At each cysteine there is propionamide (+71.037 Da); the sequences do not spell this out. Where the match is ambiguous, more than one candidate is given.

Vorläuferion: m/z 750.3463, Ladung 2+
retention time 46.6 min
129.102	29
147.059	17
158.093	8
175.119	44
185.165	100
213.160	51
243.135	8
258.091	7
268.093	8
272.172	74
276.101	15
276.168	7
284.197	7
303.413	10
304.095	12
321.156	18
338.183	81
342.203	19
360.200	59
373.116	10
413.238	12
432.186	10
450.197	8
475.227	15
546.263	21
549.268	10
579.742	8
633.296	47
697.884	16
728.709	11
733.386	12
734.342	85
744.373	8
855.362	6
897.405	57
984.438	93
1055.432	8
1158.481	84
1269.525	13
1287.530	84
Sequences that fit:
1) VIECSYTSADGQR 99%
Modifications: only the fixed ones | Error: +3.9 ppm | Explained intensity: 69% | Source protein: 7-dehydrocholesterol reductase (DHCR7, Q9UBM7) | Order not fixed by the main ion series: V1-I2, G11-Q12
Assigned peaks: a2 (185.165), y9 (984.438), y7 (734.342), y11 (1287.530), y10 (1158.481), y3 (360.200), y8 (897.405), b2 (213.160), y6 (633.296), y1 (175.119), y5 (546.263), b3 (342.203), y4 (475.227), int. EC-CO (276.101), y11-H2O (1269.525), int. EC (304.095), int. IE (243.135), y10²⁺ (579.742), y1-NH3 (158.093)

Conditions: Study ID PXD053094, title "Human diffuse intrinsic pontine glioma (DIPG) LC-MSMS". Origin (species): Homo sapiens. Peptides were produced with trypsin as the protease. Precursors were fragmented using HCD; instrument: Q Exactive HF.